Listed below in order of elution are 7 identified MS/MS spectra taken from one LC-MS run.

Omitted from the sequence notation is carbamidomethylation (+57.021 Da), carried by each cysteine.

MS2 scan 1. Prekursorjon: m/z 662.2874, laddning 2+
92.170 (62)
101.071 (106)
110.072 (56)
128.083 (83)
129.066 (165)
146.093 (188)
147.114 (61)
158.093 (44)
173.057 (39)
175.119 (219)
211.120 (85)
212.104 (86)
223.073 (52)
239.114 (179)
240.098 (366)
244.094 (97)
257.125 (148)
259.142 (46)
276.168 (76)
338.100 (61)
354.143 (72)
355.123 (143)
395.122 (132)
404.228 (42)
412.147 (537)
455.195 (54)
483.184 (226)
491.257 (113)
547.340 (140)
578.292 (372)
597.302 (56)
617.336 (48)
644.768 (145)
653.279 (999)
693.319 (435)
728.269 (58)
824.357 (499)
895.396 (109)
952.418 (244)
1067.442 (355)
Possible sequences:
* QQDGAMDSSQTR	confident
Organism: Mus musculus
Fragment ions:
101.07  a(1)
129.07  internal GA
158.09  y(1)-NH3
173.06  internal DG
175.12  y(1)
239.11  b(2)-H2O
240.10  b(2)-NH3
244.09  internal QD
257.13  b(2)
259.14  y(2)-NH3
276.17  y(2)
354.14  b(3)-H2O
355.12  b(3)-NH3
404.23  y(3)
412.15  b(4)-NH3
483.18  b(5)-NH3
491.26  y(4)
578.29  y(5)
653.28  prec-H2O²⁺
693.32  y(6)
728.27  b(7)-H2O
824.36  y(7)
895.40  y(8)
952.42  y(9)
1067.44  y(10)

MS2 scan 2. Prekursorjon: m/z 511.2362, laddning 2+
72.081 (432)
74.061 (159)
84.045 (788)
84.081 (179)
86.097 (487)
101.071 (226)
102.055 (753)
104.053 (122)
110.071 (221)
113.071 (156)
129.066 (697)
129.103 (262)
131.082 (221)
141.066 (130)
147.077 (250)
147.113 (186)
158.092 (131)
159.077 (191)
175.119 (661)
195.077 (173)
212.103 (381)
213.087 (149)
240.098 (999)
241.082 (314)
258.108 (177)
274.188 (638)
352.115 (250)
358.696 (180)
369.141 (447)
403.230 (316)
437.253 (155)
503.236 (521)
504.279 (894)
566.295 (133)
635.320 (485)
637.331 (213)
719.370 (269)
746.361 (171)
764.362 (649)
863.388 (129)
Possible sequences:
* EQEMTEVR	confident
Organism: Mus musculus
Fragment ions:
72.08  Imm-V
74.06  Imm-T
84.05  Imm-E-H2O
101.07  Imm-Q
102.06  a(1)
104.05  Imm-M
158.09  y(1)-NH3
175.12  y(1)
240.10  b(2)-H2O
241.08  b(2)-NH3
258.11  b(2)
274.19  y(2)
369.14  b(3)-H2O
403.23  y(3)
504.28  y(4)
635.32  y(5)
764.36  y(6)

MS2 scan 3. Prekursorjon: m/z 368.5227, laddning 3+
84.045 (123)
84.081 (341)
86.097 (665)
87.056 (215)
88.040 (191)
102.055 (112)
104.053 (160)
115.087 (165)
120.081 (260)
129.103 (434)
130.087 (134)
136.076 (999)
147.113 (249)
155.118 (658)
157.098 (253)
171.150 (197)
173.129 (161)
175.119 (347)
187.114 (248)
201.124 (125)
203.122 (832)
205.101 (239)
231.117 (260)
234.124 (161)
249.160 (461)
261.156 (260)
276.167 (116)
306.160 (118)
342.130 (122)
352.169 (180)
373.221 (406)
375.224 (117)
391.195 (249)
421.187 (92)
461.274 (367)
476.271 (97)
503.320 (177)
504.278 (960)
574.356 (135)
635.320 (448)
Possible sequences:
* NFKPEDPTR	fairly confident
Organism: Mus musculus
Fragment ions:
84.05  Imm-E-H2O
84.08  Imm-K-NH3
87.06  a(1)
88.04  Imm-D
102.06  Imm-E
120.08  Imm-F
175.12  y(1)
187.11  y(3)²⁺
234.12  a(2)
276.17  y(2)
373.22  y(3)

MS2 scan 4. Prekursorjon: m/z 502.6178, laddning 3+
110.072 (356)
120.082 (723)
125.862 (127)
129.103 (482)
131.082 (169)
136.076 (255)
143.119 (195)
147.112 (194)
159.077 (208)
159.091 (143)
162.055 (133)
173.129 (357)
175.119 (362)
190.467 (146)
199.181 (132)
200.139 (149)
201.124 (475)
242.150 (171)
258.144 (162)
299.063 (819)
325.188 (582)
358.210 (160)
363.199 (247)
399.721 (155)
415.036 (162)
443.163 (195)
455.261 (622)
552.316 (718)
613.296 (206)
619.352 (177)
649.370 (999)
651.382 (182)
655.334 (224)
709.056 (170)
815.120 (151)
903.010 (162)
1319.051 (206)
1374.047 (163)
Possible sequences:
* ASGTGGLSLLPPPPGGK	fairly confident
Organism: Mus musculus
Fragment ions:
129.10  y(1)-H2O
131.08  y(3)²⁺
147.11  y(1)
159.08  b(2)
258.14  internal GLS
325.19  y(7)²⁺
358.21  y(4)
455.26  y(5)
552.32  y(6)
613.30  b(8)-H2O
649.37  y(7)

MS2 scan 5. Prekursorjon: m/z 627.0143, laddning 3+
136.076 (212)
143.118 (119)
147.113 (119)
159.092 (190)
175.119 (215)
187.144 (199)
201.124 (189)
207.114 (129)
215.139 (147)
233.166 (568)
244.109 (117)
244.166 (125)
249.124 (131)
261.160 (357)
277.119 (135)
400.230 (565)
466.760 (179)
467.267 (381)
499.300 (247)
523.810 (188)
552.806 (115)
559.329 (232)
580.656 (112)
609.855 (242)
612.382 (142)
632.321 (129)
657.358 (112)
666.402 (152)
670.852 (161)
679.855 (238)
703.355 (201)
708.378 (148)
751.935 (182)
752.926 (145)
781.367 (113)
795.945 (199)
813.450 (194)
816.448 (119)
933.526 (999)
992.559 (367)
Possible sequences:
* AAFSGNLTALPSHLVPAGR	confident
Organism: Mus musculus
Fragment ions:
175.12  y(1)
187.14  internal LT-CO
215.14  internal LT
400.23  y(4)
467.27  y(9)²⁺
499.30  y(5)
523.81  y(10)²⁺
559.33  y(11)²⁺
609.86  y(12)²⁺
612.38  y(6)
666.40  y(13)²⁺
751.94  y(15)²⁺
933.53  y(9)

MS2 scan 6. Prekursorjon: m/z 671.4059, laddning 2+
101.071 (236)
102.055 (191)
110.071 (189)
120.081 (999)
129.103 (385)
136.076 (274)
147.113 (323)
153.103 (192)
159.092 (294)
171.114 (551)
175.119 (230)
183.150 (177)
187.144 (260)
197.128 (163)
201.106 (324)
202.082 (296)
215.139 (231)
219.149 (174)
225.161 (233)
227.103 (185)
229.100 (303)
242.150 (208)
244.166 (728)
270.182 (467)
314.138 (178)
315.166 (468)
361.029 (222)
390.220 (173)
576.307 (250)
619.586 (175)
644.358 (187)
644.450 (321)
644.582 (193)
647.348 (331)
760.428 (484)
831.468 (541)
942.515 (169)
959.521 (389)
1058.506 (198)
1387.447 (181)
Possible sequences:
* VAVLQALASTVNR	confident
Organism: Mus musculus
Fragment ions:
101.07  Imm-Q
153.10  b(2)-H2O
171.11  b(2)
175.12  y(1)
270.18  b(3)
315.17  y(6)-H2O²⁺
576.31  y(5)
647.35  y(6)
760.43  y(7)
831.47  y(8)
942.52  y(9)-NH3
959.52  y(9)

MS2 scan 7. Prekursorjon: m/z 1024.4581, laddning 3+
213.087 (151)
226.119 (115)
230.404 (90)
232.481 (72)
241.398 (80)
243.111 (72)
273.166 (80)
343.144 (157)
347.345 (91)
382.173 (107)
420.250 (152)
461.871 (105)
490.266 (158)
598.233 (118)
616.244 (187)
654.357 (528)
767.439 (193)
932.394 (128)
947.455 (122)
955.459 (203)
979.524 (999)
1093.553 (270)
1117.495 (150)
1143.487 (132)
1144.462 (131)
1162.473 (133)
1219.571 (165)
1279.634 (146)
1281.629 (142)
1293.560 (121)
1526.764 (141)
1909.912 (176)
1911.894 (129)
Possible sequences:
* STSGPGM[+15.9949]PMNWPQFEEWNPDLPHTTAK	fairly confident
Organism: Mus musculus
Fragment ions:
213.09  internal PD
226.12  internal PQ
343.14  internal PMN
420.25  y(4)
490.27  y(9)²⁺
616.24  b(7)-H2O
654.36  y(6)
767.44  y(7)
955.46  y(16)²⁺
979.52  y(9)
1093.55  y(10)
1144.46  b(11)-H2O
1162.47  b(11)
1219.57  y(20)²⁺
1279.63  y(11)
1909.91  y(16)

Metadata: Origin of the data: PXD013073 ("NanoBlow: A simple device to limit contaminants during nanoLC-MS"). The sample material stems from Mus musculus. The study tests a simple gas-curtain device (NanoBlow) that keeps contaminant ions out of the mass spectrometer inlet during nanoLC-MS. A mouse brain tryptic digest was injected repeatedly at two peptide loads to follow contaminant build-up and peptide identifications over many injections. Sample details: material: brain tryptic digest; dose: 100 ng peptide injected. The peptides result from digestion with trypsin. Instrument: Q Exactive (fragmentation by HCD).